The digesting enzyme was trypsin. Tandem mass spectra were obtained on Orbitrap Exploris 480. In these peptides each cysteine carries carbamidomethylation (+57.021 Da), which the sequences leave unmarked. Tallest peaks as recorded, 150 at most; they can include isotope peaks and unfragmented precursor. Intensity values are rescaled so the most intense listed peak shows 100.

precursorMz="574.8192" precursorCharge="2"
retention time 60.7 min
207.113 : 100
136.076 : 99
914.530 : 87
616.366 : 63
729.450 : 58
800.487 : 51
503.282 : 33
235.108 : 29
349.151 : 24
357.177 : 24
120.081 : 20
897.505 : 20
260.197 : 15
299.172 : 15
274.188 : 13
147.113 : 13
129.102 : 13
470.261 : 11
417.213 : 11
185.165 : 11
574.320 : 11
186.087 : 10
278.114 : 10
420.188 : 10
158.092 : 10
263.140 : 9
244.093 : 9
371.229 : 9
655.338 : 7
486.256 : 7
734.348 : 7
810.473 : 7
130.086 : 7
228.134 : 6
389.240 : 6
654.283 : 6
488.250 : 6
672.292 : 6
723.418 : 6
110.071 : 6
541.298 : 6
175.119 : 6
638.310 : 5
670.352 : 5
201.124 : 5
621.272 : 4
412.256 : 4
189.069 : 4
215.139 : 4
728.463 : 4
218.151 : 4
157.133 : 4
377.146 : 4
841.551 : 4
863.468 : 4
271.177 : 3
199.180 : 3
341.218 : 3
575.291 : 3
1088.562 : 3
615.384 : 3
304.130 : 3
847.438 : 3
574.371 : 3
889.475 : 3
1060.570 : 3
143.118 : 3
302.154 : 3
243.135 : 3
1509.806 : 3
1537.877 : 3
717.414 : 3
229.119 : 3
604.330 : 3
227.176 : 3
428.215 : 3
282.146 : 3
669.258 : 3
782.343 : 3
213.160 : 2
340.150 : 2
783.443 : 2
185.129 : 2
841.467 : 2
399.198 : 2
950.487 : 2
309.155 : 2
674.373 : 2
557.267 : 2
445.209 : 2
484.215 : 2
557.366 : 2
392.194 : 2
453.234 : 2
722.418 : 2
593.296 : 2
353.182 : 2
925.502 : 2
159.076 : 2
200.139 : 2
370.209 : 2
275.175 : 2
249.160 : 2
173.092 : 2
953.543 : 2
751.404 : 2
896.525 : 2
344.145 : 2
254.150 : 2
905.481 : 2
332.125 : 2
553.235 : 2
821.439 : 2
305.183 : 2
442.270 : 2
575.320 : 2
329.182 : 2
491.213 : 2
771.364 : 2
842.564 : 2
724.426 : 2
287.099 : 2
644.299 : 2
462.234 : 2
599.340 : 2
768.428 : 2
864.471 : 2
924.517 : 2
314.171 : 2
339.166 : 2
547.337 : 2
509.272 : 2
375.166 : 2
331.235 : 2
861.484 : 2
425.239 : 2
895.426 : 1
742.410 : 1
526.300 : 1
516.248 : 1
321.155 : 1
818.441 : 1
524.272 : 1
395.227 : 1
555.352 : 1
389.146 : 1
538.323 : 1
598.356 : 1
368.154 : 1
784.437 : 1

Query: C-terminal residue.
Lysine, written K.

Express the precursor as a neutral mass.
A neutral mass of 1147.624 Da follows from (m/z − 1.00728) × 2.

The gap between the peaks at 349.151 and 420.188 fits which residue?
The spacing comes out at 71.037. That corresponds to alanine (A), residue mass 71.037.

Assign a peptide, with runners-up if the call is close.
{"AYNALLNELK": 0.99}

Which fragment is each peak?
- y1 +K, 147.113
- y2 +L, 260.197
- y3 +E, 389.240
- y4 +N, 503.282
- y5 +L, 616.366
- y6 +L, 729.450
- y7 +A, 800.487
- y8 +N, 914.530
- b2 +AY, 235.108
- b3 +N, 349.151
- b4 +A, 420.188
- y1-H2O, 129.102
- y1-NH3, 130.086
- y3-H2O, 371.229
- y4-NH3, 486.256
- y5-H2O, 598.356
- y5-NH3, 599.340
- y8-H2O, 896.525
- y8-NH3, 897.505
- y9-NH3, 1060.570
- b3-NH3, 332.125
- b5-NH3, 516.248
- a2, 207.113
- a3, 321.155
- a4, 392.194
- int AL-CO, 157.133
- int NA-CO, 158.092
- int AL, 185.129
- int NA, 186.087
- int LL-CO, 199.180
- int LN-CO, 200.139
- int EL-CO, 215.139
- int LL, 227.176
- int LN, 228.134
- int EL, 243.135
- int NE, 244.093
- int YN, 278.114
- int NAL, 299.172
- int LNE-H2O, 339.166
- int LLN, 341.218
- int LNE, 357.177
- int NALL, 412.256
- int YNAL, 462.234
- int LLNE, 470.261
- Imm-Y, 136.076

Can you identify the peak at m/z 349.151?
The peak at m/z 349.151 comes from b3, that is, the first 3 residues (AYN), charge 1+.

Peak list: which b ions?
b2, b3 and b4.

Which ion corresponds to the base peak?
m/z 207.113 corresponds to a2, i.e. the first 2 residues (AY), charge 1+, minus CO.

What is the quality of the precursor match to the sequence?
Computed m/z 574.8191, giving +0.1 ppm error.